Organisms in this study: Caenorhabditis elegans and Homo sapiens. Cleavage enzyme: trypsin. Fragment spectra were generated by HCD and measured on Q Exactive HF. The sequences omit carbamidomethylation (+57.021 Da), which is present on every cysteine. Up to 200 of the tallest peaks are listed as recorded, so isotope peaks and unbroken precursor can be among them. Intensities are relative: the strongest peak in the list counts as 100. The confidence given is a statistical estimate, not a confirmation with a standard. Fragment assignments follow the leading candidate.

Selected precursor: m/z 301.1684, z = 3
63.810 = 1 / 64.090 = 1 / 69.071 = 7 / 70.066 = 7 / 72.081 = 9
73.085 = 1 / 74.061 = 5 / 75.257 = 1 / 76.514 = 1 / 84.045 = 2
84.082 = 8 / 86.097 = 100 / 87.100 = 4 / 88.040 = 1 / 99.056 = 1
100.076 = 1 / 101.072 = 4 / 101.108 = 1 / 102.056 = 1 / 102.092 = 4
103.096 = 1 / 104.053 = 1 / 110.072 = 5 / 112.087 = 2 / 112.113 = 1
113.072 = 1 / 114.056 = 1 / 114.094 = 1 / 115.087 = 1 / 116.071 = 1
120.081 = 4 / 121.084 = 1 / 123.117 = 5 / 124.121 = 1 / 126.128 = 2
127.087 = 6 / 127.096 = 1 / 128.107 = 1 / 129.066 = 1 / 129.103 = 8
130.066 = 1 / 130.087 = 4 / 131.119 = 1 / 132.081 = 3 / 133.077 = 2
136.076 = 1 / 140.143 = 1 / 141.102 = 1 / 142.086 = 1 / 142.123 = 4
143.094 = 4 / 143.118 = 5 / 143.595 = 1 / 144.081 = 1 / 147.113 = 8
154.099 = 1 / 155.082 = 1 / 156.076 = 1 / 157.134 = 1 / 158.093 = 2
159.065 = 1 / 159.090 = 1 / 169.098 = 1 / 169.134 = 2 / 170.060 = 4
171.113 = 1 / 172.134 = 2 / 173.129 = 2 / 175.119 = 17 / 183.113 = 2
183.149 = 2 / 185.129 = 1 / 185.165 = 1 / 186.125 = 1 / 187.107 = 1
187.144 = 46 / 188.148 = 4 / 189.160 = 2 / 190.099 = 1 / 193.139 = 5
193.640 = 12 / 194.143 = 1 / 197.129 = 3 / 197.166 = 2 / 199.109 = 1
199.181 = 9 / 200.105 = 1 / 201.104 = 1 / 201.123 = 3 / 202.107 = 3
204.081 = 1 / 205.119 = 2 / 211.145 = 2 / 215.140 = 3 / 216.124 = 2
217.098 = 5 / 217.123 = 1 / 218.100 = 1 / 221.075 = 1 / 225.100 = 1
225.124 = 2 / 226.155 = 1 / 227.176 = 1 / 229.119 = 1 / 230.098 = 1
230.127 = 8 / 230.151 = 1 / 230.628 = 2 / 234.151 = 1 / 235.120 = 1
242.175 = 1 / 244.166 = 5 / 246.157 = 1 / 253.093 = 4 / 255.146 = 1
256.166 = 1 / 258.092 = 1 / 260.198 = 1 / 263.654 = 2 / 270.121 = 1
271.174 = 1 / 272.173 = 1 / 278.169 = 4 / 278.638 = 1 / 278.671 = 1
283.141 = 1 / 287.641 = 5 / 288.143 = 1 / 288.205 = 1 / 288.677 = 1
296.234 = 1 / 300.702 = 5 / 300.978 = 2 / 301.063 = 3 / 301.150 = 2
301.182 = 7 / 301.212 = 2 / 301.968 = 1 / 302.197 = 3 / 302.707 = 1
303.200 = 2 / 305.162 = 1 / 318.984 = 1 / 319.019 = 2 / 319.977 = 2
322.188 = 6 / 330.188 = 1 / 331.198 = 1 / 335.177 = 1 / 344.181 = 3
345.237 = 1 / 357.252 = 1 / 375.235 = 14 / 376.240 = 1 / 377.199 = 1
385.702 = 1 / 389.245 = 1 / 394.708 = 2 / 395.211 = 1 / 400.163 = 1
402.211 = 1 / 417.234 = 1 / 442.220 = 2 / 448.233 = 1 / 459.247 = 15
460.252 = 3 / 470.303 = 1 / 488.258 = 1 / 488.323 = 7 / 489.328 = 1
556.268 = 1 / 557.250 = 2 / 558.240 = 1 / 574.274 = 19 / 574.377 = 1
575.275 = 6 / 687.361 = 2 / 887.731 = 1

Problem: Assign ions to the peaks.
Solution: Imm-T = 74.061; Imm-L/I = 86.097; Imm-L/I isotope = 87.100; Imm-D = 88.040; Imm-H = 110.072; Imm-R-NH3 = 112.087; Imm-F = 120.081; Imm-F isotope = 121.084; y1-NH3 = 158.093; y1 = 175.119; a2 = 187.144; a2 isotope = 188.148; b2-H2O = 197.129; int. ID-CO = 201.123; b2 = 215.140; int. DH-CO = 225.100; int. ID = 229.119; y3 2+ = 230.127; y3 2+ isotope = 230.628; int. DH = 253.093; y4-H2O 2+ = 278.638; y4 2+ = 287.641; y4 2+ isotope = 288.143; y2-NH3 = 305.162; y2 = 322.188; y5-H2O 2+ = 335.177; y5 2+ = 344.181; y6-H2O 2+ = 385.702; y6 2+ = 394.708; y6 2+ isotope = 395.211; int. DHF = 400.163; y3-NH3 = 442.220; y3 = 459.247; y3 isotope = 460.252; y4-H2O = 556.268; y4-NH3 = 557.250; y4 = 574.274; y4 isotope = 575.275; y5 = 687.361

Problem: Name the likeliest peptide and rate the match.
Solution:
* ITIDHFR (0.99)